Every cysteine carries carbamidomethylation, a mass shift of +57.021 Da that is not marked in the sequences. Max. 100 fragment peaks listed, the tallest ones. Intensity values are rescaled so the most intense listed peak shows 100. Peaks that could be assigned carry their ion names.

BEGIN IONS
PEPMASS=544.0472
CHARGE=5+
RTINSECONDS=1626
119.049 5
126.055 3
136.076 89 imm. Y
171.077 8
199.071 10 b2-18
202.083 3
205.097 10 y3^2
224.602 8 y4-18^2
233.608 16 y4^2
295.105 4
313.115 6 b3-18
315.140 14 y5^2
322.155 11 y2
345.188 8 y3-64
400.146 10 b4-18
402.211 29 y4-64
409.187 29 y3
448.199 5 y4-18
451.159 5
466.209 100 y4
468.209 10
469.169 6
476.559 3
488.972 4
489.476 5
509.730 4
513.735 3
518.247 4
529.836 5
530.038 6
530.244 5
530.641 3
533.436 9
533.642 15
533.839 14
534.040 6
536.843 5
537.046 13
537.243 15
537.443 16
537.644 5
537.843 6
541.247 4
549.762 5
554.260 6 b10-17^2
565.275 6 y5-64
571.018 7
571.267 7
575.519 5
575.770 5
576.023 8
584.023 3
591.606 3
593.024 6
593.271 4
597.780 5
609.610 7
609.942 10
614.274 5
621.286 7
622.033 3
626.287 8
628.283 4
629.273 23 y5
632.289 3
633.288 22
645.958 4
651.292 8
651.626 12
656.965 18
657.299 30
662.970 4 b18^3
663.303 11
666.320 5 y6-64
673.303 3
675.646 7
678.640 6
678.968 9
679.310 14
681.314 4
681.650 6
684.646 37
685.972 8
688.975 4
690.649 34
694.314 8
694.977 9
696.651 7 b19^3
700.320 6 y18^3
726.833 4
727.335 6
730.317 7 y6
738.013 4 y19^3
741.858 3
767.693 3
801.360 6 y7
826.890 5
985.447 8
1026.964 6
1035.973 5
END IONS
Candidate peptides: {"ESNSSLQLQHHDTTHEAATYGSM(ox)R": "90%"}
Mods: oxidation on M23
Monoisotopic mass: 2715.1943 Da
Precursor mass error: +1.9 ppm
Intensity explained: 42%
Backbone bonds with an ion: 8 of 23
Species: Homo sapiens
Order not fixed by the main ion series: E1-S5, Q7-A17, M23-R24

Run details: Sampled organism(s): Homo sapiens. Digestion: trypsin. The experiment used HCD for fragmentation.